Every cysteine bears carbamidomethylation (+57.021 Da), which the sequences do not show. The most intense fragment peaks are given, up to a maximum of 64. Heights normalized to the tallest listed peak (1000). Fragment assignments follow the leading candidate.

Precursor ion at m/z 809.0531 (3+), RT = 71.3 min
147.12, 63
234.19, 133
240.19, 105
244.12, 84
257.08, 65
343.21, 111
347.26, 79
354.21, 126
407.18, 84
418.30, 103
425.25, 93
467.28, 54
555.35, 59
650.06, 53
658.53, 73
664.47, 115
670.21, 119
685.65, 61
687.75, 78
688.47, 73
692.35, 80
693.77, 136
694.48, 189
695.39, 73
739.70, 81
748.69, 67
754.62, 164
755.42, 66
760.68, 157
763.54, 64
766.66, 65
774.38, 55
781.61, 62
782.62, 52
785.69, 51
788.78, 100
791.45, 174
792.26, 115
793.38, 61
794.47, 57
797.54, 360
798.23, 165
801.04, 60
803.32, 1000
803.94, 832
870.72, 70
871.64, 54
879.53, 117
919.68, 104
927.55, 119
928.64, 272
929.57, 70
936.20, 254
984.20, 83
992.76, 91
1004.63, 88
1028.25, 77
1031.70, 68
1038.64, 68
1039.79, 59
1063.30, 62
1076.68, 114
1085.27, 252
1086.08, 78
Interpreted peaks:
* 147.12 = y(1)
* 234.19 = y(2)
* 240.19 = b(2)-17
* 257.08 = b(2)
* 343.21 = a(3)
* 347.26 = y(3)
* 354.21 = b(3)-17
* 418.30 = y(4)
* 425.25 = b(4)-17
* 555.35 = y(5)
* 694.48 = b(13)^2+
* 739.70 = y(7)
* 754.62 = y(14)^2+
* 797.54 = y(15)^2+
* 803.32 = prec-18^3+
* 879.53 = b(17)^2+
* 919.68 = y(18)-18^2+ or y(9)-18
* 928.64 = y(18)^2+
* 936.20 = b(18)^2+
* 992.76 = y(19)^2+
* 1004.63 = b(19)^2+
* 1028.25 = y(20)^2+
* 1038.64 = y(10)
* 1085.27 = y(21)^2+
ID: QQNAQGGFSSTQDTVVALHALSK + a calcium ion in place of two protons (+37.947 Da) (site open)
Reliability: 90%
Observed mass: 2424.137 Da

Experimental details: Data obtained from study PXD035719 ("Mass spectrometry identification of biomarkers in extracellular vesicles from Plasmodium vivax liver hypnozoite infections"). Plasma-derived extracellular vesicles from P. vivax-infected liver-chimeric FRG huHep mice were profiled by proteomics. Mice were uninfected, infected by mosquito bite or intravenous sporozoites, and some were treated with MMV048, tafenoquine or DMSO to enrich latent hypnozoites. The aim is to find parasite proteins in EVs as hypnozoite biomarkers. Experimental condition: material: plasma extracellular vesicles. Digestion: trypsin. Mass spectrometer: Orbitrap Fusion Lumos. Fragmentation method: HCD. Fragment masses are of low resolution, good to about 0.5 m/z.